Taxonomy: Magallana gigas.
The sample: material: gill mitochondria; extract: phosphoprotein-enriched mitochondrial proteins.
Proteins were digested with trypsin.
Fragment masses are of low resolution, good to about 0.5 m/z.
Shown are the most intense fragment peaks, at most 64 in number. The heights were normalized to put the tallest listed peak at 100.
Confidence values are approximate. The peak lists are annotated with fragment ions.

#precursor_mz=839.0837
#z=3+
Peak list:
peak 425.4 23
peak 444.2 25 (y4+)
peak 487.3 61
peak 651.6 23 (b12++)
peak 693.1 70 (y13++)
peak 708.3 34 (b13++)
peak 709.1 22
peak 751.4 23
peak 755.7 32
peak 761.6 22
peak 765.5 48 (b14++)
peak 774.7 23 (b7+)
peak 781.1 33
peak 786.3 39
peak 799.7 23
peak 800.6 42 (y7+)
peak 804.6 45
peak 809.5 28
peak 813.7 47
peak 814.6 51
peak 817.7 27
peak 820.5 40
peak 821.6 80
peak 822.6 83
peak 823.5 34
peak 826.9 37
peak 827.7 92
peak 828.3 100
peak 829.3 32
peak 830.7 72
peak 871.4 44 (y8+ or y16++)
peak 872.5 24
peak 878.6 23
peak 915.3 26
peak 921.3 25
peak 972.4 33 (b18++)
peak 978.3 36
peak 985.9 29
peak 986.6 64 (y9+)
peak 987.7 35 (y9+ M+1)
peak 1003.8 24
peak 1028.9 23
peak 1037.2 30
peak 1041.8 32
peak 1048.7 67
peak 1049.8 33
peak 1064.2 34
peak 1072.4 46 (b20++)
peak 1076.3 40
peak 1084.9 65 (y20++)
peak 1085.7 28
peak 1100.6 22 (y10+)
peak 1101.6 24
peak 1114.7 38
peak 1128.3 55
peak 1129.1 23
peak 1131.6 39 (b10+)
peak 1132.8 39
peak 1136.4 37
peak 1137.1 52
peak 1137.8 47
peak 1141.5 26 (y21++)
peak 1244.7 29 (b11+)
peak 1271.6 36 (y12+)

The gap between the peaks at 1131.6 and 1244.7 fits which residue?
Observed 113.1, residue mass 113.1, matched to leucine or isoleucine (L/I).

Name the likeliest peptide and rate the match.
AYISNKPDIELGNNDANLEAEPK
Chance of being right: 0.99
Next best: none found

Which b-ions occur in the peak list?
b7, b10, b11, b12, b13, b14, b18 and b20.